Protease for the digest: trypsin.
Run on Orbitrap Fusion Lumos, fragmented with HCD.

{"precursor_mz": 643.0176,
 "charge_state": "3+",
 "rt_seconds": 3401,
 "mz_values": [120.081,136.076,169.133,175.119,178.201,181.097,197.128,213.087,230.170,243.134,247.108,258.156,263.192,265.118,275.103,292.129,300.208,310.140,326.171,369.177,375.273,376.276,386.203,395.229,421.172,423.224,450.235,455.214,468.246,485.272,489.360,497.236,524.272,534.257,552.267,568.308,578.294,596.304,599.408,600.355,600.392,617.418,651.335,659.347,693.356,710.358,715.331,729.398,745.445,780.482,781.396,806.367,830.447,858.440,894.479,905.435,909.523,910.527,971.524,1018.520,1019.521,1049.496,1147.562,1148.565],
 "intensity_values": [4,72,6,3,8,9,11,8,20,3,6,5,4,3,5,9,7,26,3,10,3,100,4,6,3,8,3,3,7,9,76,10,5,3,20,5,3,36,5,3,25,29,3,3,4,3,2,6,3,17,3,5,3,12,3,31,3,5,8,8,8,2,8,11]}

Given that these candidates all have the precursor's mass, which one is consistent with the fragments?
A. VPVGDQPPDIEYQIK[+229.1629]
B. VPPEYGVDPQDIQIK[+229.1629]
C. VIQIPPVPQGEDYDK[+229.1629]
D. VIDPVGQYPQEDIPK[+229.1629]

Answer: A
Matched fragment ions of the b and y series: 12 for A, 5 for B, 1 for C and 1 for D.

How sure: high, 99%
Fragment annotation:
ion	m/z
y1	376.28
y2	489.36
y3	617.42
y4	780.48
y5	909.52
b2	197.13
b5	468.25
b6	596.30
b7	693.36
b9	905.44
b10	1018.52
b11	1147.56
y3-H2O	599.41
y3-NH3	600.39
b5-H2O	450.24
b6-H2O	578.29
a2	169.13
a6	568.31
internal-PD	213.09
internal-IE	243.13
internal-YQ	292.13
internal-PPD	310.14
internal-PDI	326.17
internal-PVGD	369.18
internal-EYQ	421.17
internal-PPDI	423.22
internal-PDIE	455.21
internal-PVGDQ	497.24
internal-IEYQ	534.26
internal-PPDIE	552.27
internal-PPDIEY	715.33
imm(Y)	136.08
whole tag	230.17
b10 iso1	1019.52
b11 iso1	1148.57